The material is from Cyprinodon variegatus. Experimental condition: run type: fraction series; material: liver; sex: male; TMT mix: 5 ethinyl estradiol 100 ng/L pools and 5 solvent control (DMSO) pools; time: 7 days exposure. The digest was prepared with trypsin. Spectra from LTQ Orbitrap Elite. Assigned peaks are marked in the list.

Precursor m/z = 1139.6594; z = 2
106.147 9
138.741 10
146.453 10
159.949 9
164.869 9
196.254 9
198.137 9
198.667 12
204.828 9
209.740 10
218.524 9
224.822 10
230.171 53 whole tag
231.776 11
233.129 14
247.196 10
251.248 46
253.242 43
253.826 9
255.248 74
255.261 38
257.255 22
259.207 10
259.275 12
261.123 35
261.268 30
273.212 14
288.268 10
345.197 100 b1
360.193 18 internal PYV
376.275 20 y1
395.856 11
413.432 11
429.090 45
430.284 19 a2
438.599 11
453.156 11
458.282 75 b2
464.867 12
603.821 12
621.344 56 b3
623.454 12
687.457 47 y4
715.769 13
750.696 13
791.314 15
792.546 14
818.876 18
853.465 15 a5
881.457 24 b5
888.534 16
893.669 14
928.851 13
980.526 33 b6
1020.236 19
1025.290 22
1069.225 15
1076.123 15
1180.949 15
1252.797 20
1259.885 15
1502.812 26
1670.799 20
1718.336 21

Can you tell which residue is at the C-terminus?
It is lysine (K).

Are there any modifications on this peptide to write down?
Yes. Reportable: a TMT 6/10/11-plex tag on the N-terminus and a TMT 6/10/11-plex tag on K15.

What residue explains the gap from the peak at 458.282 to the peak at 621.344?
The spacing comes out at 163.062. That corresponds to tyrosine (Y), residue mass 163.063.

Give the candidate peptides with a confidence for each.
[+229.1629]-DIYPYVIQELQPTLK[+229.1629] 98%

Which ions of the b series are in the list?
b1, b2, b3, b5 and b6.

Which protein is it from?
Cytochrome c oxidase subunit 5A, mitochondrial (A0A3Q2CMB4), residues 112 to 126.